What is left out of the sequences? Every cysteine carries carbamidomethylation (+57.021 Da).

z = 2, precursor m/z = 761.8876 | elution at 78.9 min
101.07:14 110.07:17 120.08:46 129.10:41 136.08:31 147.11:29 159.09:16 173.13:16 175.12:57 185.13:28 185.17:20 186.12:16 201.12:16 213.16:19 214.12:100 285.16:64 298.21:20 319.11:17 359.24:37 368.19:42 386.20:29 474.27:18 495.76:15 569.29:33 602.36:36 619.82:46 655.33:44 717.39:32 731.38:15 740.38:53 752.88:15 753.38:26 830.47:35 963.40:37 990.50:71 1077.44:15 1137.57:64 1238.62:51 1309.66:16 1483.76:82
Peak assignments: 175.12 [y1 +R], 359.24 [y3 +AL], 474.27 [y4 +D], 602.36 [y5 +K], 717.39 [y6 +D], 830.47 [y7 +L], 990.50 [y8 +C], 495.76 [y8^2], 1137.57 [y9 +F], 569.29 [y9^2], 1238.62 [y10 +T], 619.82 [y10^2], 1309.66 [y11 +A], 655.33 [y11^2], 214.12 [b2 +(carb)-GL], 285.16 [b3 +A], 386.20 [b4 +T], 368.19 [b4-H2O], 186.12 [a2], 752.88 [prec-H2O^2], 753.38 [prec-NH3^2], 185.13 [int. LA], 120.08 [imm. F]
Call: (carb)-GLATFCLDKDALR
Probability: 0.99
Other contenders: n/a
PTMs: carbamylation on the N-terminus; Chemical formula: C65H107N19O21S; Precursor mass error: -0.2 ppm; From protein: Membrane-associated progesterone receptor component 2 (PGRMC2, O15173); Protein positions: 154-166; Observed mass: 1521.761 Da; Order taken from the database: G1-L2, A11-L12

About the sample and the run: Organism(s): Homo sapiens. Sample conditions: material: bladder tissue; method: LC-MS/MS, Q Exactive HF. The protease used was trypsin. Ion dissociation was performed by HCD.